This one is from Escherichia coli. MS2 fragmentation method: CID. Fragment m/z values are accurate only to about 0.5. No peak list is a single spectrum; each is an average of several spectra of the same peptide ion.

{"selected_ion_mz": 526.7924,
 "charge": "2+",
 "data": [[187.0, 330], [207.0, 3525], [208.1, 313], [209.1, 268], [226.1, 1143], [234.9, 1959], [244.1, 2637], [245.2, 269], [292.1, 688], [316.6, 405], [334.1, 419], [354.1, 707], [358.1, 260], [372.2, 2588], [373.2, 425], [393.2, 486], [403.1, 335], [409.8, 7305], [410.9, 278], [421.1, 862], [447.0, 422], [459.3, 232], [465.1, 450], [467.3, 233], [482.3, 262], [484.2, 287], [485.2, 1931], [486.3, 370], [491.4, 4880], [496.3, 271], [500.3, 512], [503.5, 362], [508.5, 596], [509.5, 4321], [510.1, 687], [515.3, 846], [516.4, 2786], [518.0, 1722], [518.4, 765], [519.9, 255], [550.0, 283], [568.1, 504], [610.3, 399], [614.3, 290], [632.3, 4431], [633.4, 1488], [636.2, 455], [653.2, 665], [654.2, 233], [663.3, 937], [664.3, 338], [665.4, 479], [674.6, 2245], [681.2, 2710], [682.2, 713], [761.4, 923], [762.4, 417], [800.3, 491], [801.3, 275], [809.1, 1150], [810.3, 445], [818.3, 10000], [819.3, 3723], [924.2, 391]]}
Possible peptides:
1. AYGEFLKPK (0.99)
Molecular formula: C51H77N11O13
Calculated mass: 1051.5702 Da
Bond coverage: 7 of 8
Protein: Phosphomannomutase (manB, P24175)
Taxon: Escherichia coli
Annotation: 818.3 y7+, 409.8 y7++, 491.4 y8++, 632.3 y5+, 819.3 y7+ 13C, 207.0 a2+, 681.2 b6+, 244.1 y2+, 372.2 y3+, 234.9 b2+, 485.2 y4+, 518.0 parent-H2O++, 633.4 y5+ 13C, 226.1 y2-H2O+, 663.3 b6-H2O+, 761.4 y6+, 421.1 b4+, 682.2 b6+ 13C, 354.1 y3-H2O+, 292.1 b3+, 653.2 a6+, 568.1 b5+, 800.3 y7-H2O+, 373.2 y3+ 13C, 762.4 y6+ 13C, 316.6 y5++, 486.3 y4+ 13C, 664.3 b6-H2O+ 13C, 403.1 b4-H2O+, 614.3 y5-H2O+